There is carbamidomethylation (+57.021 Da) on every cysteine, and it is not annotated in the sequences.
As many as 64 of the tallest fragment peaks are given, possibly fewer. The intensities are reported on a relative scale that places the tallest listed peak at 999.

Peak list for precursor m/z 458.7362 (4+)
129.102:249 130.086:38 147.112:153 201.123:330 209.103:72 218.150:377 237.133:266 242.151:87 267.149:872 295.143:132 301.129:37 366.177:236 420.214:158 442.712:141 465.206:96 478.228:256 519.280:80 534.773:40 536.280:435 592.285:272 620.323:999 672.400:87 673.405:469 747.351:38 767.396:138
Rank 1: VHEIGLDIAHYHYHK - firm, 99%
Explained intensity: 51% | Cleavages seen: 9 of 14 | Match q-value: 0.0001 | Organism: Pseudomonas putida | Measured neutral mass: 1830.916 Da | Order taken from the database: V1-H2, I4-G5, Y11-H14
Explained peaks:
y1: 147.11
y5: 747.35
y6(2+): 442.71
y7(2+): 478.23
y8(2+): 534.77
y9(2+): 592.29
b2: 237.13
b3: 366.18
b5: 536.28
y1-H2O: 129.10
y1-NH3: 130.09
y2-NH3: 267.15
int AH: 209.10
int HY: 301.13

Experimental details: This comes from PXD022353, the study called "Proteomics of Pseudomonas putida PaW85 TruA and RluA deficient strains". The sample analysed here came from Pseudomonas putida KT2440. The enzyme used for digestion was trypsin. Tandem mass spectra were obtained on LTQ Orbitrap XL.